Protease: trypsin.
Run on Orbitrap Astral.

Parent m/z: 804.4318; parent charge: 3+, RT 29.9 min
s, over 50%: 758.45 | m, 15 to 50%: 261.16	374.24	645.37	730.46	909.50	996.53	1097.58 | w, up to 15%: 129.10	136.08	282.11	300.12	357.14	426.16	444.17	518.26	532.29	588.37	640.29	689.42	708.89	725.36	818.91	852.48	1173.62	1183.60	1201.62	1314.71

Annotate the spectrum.
y2 +NK = 261.16; y3 +I = 374.24; y5 +TI = 588.37; y6 +T = 689.42; y7 +Y = 852.48; y8 +G = 909.50; y9 +S = 996.53; y10 +T = 1097.58; b4 = 532.29; b5 +L = 645.37; b6 +I = 758.45; b11 = 1201.62; b12 +I = 1314.71; y1-H2O = 129.10; b11-H2O = 1183.60; a6 = 730.46; a11 = 1173.62; internal-PSD-H2O = 282.11; internal-PSD = 300.12; internal-PSDG = 357.14; internal-PSDGS = 444.17; immonium Y = 136.08

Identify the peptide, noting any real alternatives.
RFEVLIPSDGSITSGYTTIINK
Certainty: high

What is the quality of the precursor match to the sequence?
The deviation from the calculated m/z of 804.4321 is -0.3 ppm.

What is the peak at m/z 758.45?
For m/z 758.45, the assignment is b6: the first 6 residues (RFEVLI), charge 1+.

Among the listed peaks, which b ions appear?
b4, b5, b6, b11 and b12.

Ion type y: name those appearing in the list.
y2, y3, y5, y6, y7, y8, y9 and y10.